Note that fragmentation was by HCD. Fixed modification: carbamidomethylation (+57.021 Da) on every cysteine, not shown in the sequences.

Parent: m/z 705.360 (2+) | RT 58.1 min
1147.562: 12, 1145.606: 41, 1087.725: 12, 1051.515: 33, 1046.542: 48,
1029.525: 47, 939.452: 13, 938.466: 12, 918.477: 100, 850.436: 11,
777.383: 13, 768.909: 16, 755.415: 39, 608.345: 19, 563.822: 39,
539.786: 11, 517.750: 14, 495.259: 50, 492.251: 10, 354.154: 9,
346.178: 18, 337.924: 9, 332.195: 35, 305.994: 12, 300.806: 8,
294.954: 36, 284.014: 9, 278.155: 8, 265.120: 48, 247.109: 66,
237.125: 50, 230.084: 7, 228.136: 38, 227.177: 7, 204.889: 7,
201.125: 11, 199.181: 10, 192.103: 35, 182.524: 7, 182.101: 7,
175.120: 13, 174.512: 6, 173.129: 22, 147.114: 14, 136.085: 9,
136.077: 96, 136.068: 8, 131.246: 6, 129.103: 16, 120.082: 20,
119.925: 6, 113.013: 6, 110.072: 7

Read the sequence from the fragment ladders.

At charge 2+, a precursor m/z of 705.360 gives a neutral mass of 1408.705 Da.

y series, reading in from the C-terminus, initial value water plus a proton (19.018):
y1 147.114: +128.096 = K
y3 332.195: +185.081 = a gap that could be A + N, or G + Q
y4 495.259: +163.064 = Y
y5 608.345: +113.086 = L/I
y6 755.415: +147.070 = F
y7 918.477: +163.062 = Y
y8 1046.542: +128.065 = Q
y9 1145.606: +99.064 = V
MH+ minus the last y ion: 264.11 = a gap that could be T + Y

b ladder, starting at 1.007 for a proton, read from the N-terminus:
b2 265.120: +264.113 = a gap that could be T + Y
b4 492.251: +227.131 = a gap that could be A + R, or L/I + N, or Q + V

Reading, N- to C-terminus: [264.113 Da]VQYFLY[185.081 Da]K (unresolved stretches are given as masses). L stands for leucine or isoleucine, which have the same mass.

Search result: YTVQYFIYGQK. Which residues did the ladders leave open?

264.113 = YT (calculated 264.111)
185.081 = GQ (calculated 185.080)
Calculated mass 1408.703 Da; observed 1408.705 Da.

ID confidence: probable
What each peak is:
y1: 147.114
y3: 332.195
y4: 495.259
y5: 608.345
y6: 755.415
y7: 918.477
y8: 1046.542
y9: 1145.606
b2: 265.120
b4: 492.251
y1-H2O: 129.103
b2-H2O: 247.109
b3-H2O: 346.178
a2: 237.125
int TV-CO: 173.129
int TV: 201.125
int VQ: 228.136
imm. F: 120.082
imm. Y: 136.077